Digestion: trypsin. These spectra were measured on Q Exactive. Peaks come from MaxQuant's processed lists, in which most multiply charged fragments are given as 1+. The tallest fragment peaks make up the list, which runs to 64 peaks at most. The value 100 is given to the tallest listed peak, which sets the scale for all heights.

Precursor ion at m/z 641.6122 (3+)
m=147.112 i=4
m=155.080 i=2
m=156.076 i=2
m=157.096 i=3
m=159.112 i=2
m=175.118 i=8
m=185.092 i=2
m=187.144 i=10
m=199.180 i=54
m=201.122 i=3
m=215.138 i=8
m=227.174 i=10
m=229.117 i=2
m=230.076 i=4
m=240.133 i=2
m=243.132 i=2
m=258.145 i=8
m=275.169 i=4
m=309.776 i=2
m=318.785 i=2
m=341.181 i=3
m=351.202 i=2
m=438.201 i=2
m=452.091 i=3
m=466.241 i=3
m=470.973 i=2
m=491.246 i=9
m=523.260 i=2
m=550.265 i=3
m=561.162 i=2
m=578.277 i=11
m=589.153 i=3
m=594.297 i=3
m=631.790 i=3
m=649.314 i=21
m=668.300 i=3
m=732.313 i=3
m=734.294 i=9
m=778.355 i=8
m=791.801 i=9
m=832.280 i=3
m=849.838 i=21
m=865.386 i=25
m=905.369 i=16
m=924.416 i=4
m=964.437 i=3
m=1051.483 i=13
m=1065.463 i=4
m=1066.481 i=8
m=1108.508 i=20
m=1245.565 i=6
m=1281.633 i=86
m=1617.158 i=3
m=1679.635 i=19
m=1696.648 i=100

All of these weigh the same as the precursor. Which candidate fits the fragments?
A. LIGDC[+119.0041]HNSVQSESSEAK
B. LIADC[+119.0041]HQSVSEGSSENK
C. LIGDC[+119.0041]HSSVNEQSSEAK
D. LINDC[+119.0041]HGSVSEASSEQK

(D)

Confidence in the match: good
Labelled peaks: 147.112 y1+ +K; 275.169 y2+ +Q; 491.246 y4+ +SE; 578.277 y5+ +S; 649.314 y6+ +A; 778.355 y7+ +E; 865.386 y8+ +S; 1051.483 y10+ +SV; 1108.508 y11+ +G; 1245.565 y12+ +H; 734.294 y13++ +C[+119.0041]; 791.801 y14++ +D; 1696.648 y15+ +N; 905.369 y16++ +I; 227.174 b2+ +LI; 258.145 y2-NH3+; 1679.635 y15-NH3+; 199.180 a2+; 230.076 internal ND; 452.091 internal NDC[+119.0041]